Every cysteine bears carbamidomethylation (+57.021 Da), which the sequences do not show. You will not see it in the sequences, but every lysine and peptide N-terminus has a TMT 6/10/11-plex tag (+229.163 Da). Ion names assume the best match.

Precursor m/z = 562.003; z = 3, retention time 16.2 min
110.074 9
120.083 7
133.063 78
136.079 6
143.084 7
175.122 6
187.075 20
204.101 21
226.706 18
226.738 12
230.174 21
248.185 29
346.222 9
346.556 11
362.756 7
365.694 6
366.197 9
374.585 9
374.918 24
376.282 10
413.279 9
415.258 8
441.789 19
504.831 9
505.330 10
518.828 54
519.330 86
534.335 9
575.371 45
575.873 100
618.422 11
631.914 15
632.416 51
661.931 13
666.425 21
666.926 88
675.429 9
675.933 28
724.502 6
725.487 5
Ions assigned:
y1 133.063
y2 204.101
b2 724.502
b2 2+ 362.756
b3 2+ 413.279
b4 2+ 441.789
b6 2+ 518.828
b7 2+ 575.371
b8 2+ 631.914
b9 2+ 675.429
y2-NH3 187.075
b9-H2O 2+ 666.425
immonium H 110.074
cleaved tag 230.174
Candidate: KHTGPGILSMAN [80%]; or KHTGPGLLSMAN [15%]
Observed mass: 1682.987 Da

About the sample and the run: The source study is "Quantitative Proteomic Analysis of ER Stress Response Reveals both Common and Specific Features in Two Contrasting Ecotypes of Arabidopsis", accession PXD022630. The analysed material came from Arabidopsis thaliana. Whole 9-day-old seedlings treated 12 h with 5 µg/mL tunicamycin or untreated; urea lysis, TCA precipitation, trypsin digestion, TMT labelling, high-pH reverse-phase fractionation, nanoLC-MS/MS on Q Exactive Plus. Recorded for this sample: material: whole seedlings. Proteolytic enzyme: trypsin. The fragmentation method was HCD.